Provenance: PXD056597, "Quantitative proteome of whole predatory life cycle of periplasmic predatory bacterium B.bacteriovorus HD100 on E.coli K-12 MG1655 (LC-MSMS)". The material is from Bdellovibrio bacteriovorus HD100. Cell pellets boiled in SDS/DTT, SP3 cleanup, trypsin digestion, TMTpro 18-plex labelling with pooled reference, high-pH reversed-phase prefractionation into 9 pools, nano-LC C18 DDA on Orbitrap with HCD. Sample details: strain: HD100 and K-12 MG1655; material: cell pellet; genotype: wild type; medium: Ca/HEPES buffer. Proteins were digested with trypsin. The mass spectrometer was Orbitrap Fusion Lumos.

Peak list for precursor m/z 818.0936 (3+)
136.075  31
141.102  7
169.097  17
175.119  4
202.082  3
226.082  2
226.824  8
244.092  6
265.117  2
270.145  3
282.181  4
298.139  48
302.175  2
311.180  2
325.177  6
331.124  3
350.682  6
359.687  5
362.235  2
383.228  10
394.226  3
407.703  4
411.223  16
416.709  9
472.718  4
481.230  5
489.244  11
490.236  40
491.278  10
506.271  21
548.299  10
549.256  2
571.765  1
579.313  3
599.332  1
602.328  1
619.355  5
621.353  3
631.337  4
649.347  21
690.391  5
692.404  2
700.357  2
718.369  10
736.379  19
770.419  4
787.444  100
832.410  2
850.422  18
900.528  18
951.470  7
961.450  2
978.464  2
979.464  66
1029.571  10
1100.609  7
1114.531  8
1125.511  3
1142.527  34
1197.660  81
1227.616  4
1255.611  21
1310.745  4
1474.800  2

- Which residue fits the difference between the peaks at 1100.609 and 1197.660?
  The gap is 97.051, which matches proline (P), residue mass 97.053.

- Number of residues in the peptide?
  20 residues in total.

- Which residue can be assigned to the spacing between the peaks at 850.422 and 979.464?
  The distance between the peaks is 129.042, which fits the residue mass of glutamate (E), 129.043.

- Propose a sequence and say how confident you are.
  (+304.21)-GEGTSNEYLPAEIPALPSFR
Assignment confidence: 99%
Not ruled out: none found

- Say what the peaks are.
  787.444 y7, 1197.660 y11, 979.464 b7, 298.139 int PAE, 1142.527 b8, 136.075 Y immonium, 1255.611 b9, 649.347 b4, 506.271 y4, 736.379 b5, 900.528 y8, 850.422 b6, 169.097 int PA, 411.223 int LPAE, 489.244 y4-NH3, 1029.571 y9, 718.369 b5-H2O, 491.278 b2, 548.299 b3, 1114.531 a8, 1100.609 y10, 951.470 a7, 141.102 int PA-CO, 244.092 int NE, 619.355 y5, 690.391 y6, 631.337 b4-H2O, 175.119 y1, 770.419 y7-NH3, 1310.745 y12, 282.181 int LPA, 1227.616 a9, 331.124 int SNE, 394.226 y7^2, 621.353 a4, 202.082 int SN, 579.313 int PAEIPA, 226.082 int NE-H2O, 362.235 b1, 832.410 b6-H2O, 961.450 b7-H2O, 602.328 y5-NH3, 599.332 y11^2

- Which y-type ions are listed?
  y1, y4, y5, y6, y7, y8, y9, y10, y11 and y12.

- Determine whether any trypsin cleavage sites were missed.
  None were missed.

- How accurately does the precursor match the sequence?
  Taking 818.0942 as the calculated m/z, the error equals -0.7 ppm.